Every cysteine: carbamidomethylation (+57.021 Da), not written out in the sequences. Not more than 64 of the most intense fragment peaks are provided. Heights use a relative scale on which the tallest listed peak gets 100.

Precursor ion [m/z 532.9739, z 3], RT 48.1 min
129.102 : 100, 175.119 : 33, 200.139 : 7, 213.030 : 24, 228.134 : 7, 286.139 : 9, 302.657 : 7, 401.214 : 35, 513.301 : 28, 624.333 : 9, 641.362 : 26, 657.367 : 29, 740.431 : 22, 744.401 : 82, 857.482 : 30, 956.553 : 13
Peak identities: 175.12 is y1 +R, 401.21 is y3 +PE, 657.37 is y6 +GAK, 744.40 is y7 +S, 857.48 is y8 +I, 956.55 is y9 +V, 513.30 is b5, 641.36 is b6 +Q, 740.43 is b7 +V, 624.33 is b6-NH3, 200.14 is int AK, 228.13 is int VQ, 286.14 is int GDL
Candidate: KGDLVQVISGAKPER [0.99]
PTMs: none; Elemental formula: C69H121N21O22; Calculated monoisotopic mass: 1595.8995 Da; Precursor error: +0.2 ppm; Matched intensity: 71%; Backbone bonds with an ion: 7 of 14; Protein match: Large ribosomal subunit protein uL24 (rplX, A0A2K2XRT7)

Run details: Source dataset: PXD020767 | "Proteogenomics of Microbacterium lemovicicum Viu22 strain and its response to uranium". The material is from Microbacterium sp. LEw-1055. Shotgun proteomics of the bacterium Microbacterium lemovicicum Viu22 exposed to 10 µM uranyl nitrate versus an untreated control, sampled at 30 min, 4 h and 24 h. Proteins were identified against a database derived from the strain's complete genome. Conditions of this sample: strain: Viu22. Protease used: trypsin. The spectra were recorded on Q Exactive HF.